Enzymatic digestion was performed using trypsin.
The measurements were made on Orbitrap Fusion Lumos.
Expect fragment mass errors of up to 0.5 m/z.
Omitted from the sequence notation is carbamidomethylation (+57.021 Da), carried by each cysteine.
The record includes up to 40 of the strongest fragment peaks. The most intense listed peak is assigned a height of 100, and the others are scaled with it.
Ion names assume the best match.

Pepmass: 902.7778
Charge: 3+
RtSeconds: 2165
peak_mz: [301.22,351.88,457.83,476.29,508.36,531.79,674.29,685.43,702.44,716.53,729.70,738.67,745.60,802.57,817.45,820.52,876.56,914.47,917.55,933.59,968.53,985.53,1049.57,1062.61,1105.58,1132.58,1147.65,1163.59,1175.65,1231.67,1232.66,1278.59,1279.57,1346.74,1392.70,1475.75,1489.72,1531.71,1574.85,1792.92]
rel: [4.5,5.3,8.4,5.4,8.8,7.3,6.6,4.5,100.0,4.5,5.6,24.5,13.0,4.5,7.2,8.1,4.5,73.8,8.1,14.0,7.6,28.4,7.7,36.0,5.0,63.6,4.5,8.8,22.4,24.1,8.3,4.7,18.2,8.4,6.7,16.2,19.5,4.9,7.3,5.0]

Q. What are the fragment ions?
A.
476.29: y4
702.44: y6 +PE
351.88: y6(2+)
817.45: y7 +D
914.47: y8 +P
457.83: y8(2+)
985.53: y9 +A
1132.58: y10 +F
1231.67: y11 +V
1531.71: y14 +GNE
508.36: b4
820.52: b7 +PSQ
933.59: b8 +I
1062.61: b9 +E
531.79: b9(2+)
1175.65: b10 +I
1346.74: b12 +GN
1475.75: b13 +E
738.67: b13(2+)
1574.85: b14 +V
1792.92: b16 +FA
685.43: y6-17
968.53: y9-17
802.57: b7-18
1147.65: a10

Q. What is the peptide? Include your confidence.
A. WAIHPSQIEIGNEVFAPDPETAER
Confidence in the match: firm, 99%

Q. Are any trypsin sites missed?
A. It has none.

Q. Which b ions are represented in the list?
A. b4, b7, b8, b9, b10, b12, b13, b14 and b16.